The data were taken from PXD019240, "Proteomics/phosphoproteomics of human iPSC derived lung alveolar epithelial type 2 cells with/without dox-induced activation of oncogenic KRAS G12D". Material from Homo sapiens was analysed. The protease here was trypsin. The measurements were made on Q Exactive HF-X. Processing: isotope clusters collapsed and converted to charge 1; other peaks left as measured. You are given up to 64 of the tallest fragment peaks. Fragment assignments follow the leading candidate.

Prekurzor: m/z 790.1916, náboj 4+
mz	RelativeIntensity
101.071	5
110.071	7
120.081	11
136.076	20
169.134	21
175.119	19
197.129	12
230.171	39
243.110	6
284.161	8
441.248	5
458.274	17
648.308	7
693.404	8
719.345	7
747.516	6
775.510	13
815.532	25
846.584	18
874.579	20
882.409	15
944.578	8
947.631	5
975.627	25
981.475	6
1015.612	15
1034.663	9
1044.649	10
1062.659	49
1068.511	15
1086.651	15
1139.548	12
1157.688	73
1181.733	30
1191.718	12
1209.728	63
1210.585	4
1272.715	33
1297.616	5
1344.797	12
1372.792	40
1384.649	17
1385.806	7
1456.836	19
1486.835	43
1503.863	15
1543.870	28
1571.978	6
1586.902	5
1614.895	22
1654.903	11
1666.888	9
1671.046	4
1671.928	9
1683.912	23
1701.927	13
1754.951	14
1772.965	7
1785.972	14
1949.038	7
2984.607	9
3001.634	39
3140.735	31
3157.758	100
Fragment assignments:
immonium Q	101.071
immonium F	120.081
immonium Y	136.076
y1	175.119
intact tag	230.171
internal NQ	243.110
internal PSV	284.161
y4-NH3	441.248
y4	458.274
y11++	693.404
a3	747.516
b3	775.510
y5	815.532
a4	846.584
b4	874.579
y6	944.578
a5	947.631
b5	975.627
y7	1015.612
a6	1034.663
b6-H2O	1044.649
b6	1062.659
y8	1086.651
y9	1157.688
a7	1181.733
b7-H2O	1191.718
b7	1209.728
y10	1272.715
a8	1344.797
b8	1372.792
y11	1385.806
y12	1456.836
b9	1486.835
y13	1543.870
a10	1586.902
b10	1614.895
y14-NH3	1654.903
y14	1671.928
b11-H2O	1683.912
b11	1701.927
b12-H2O	1754.951
b12	1772.965
y15	1785.972
y16	1949.038
precursor	3157.758
Peptide call: (tmt)-SK(tmt)TVTSFYNQSAIDAAAEK(tmt)PSVR, firm, 99%
Modifications: a TMT 6/10/11-plex tag on the N-terminus, a TMT 6/10/11-plex tag on K2 and a TMT 6/10/11-plex tag on K19 | Formula: C131[13C]12H232N33[15N]3O43 | Precursor mass error: -0.5 ppm | Explained intensity: 80% | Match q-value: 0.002 | Order taken from the database: S1-T3, P20-V22